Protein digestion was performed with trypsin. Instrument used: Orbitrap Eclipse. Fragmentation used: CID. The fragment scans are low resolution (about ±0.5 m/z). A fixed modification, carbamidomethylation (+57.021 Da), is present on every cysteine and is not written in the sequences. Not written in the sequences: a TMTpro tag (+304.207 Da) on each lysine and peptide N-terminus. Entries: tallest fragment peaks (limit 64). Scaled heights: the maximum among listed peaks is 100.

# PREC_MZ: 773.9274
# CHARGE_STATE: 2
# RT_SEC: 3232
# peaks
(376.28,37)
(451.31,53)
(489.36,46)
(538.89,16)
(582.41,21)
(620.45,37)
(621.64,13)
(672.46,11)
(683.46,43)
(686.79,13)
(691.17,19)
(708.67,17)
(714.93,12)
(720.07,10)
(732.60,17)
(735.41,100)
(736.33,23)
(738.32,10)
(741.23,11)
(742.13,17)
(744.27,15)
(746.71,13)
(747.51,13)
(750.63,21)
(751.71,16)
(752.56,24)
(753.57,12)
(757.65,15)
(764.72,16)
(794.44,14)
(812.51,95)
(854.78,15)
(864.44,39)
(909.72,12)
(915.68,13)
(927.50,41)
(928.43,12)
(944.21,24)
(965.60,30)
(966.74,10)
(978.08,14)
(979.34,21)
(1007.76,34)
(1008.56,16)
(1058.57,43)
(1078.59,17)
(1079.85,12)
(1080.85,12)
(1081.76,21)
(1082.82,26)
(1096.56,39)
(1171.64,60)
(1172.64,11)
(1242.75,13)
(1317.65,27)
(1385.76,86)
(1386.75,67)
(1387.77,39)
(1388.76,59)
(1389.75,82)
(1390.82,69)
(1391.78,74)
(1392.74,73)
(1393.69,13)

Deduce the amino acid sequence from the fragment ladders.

Charge 2+ and m/z 773.9274 put the neutral mass of the precursor at 1545.840 Da.

y ladder, read from the C-terminal end, beginning with water plus a proton (19.018):
y1 451.31: +432.29 = K(+304.21)
y2 582.41: +131.10 = M
y3 683.46: +101.05 = T
y4 812.51: +129.05 = E
y5 927.50: +114.99 = D
y6 1058.57: +131.07 = M
y7 1171.64: +113.07 = L/I
Delta mass, final y ion to intact peptide (MH+): 375.21 = A with the terminal +304.21

b ions, from the N-terminus, starting at a proton (1.007):
b1 376.28: +375.27 = A with the terminal +304.21
b2 489.36: +113.08 = L/I
b3 620.45: +131.09 = M
b4 735.41: +114.96 = D
b5 864.44: +129.03 = E
b6 965.60: +101.16 = T
b7 1096.56: +130.96 = M
MH+ - H2O - last b ion: 432.28 = K(+304.21)

The peptide assignment is ALMDETMK, for which the calculated mass is 1545.839 Da. The masses do not tell L from I, so that choice is not read from the ladders.

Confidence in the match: very high
Annotated peaks:
  376.28 b1
  451.31 y1
  489.36 b2
  582.41 y2
  620.45 b3
  621.64 b3 isotope
  683.46 y3
  735.41 b4
  736.33 b4 isotope
  794.44 y4-H2O
  812.51 y4
  864.44 b5
  927.50 y5
  928.43 y5 isotope
  965.60 b6
  966.74 b6 isotope
  1058.57 y6
  1078.59 b7-H2O
  1096.56 b7
  1171.64 y7
  1172.64 y7 isotope